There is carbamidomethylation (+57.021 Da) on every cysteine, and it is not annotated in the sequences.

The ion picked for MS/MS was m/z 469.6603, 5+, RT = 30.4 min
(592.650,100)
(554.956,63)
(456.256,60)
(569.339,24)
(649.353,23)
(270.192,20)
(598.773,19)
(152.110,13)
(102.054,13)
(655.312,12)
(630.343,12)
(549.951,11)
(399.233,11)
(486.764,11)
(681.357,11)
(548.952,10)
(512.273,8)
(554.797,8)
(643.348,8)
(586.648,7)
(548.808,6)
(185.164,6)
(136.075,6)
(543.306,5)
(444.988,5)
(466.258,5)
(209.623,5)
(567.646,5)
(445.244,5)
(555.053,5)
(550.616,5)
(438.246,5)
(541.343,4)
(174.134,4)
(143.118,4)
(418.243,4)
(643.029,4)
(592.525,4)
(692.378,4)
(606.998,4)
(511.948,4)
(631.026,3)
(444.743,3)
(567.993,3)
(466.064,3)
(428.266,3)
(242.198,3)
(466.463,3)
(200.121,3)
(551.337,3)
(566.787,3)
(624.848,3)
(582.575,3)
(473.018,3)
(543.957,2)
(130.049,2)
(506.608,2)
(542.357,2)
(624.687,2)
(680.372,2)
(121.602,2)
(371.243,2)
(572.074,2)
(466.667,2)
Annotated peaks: 152.110 -> y2^2+ +RK, 418.243 -> y3 +D, 209.623 -> y3^2+, 486.764 -> y8^2+, 543.306 -> y9^2+ +L, 554.956 -> y13^3+, 592.650 -> y14^3+ +I, 649.353 -> y16^3+ +GL, 270.192 -> b2 +RI, 399.233 -> b3 +E, 200.121 -> b3^2+, 456.256 -> b4 +G, 569.339 -> b5 +L, 548.808 -> b9^2+, 630.343 -> b10^2+ +Y, 567.646 -> b14^3+, 681.357 -> b17^3+ +PED, 438.246 -> b4-H2O, 242.198 -> a2, 371.243 -> a3, 541.343 -> a5, 466.258 -> parent-NH3^5+, 102.054 -> immonium E, 136.075 -> immonium Y
Possible sequences:
1. RIEGLIEREYLARTPEDRK (99%)
Mods: none | Formula: C101H170N32O32 | Calculated mass: 2343.2659 Da | Matched intensity: 68% | Protein: Cullin-3 (CUL3, Q13618) | Position in protein: 744-762 | Species: Homo sapiens | Measured neutral mass: 2343.265 Da

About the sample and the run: The sample is from Homo sapiens. Enzyme used for proteolysis: trypsin. Fragmentation technique: HCD.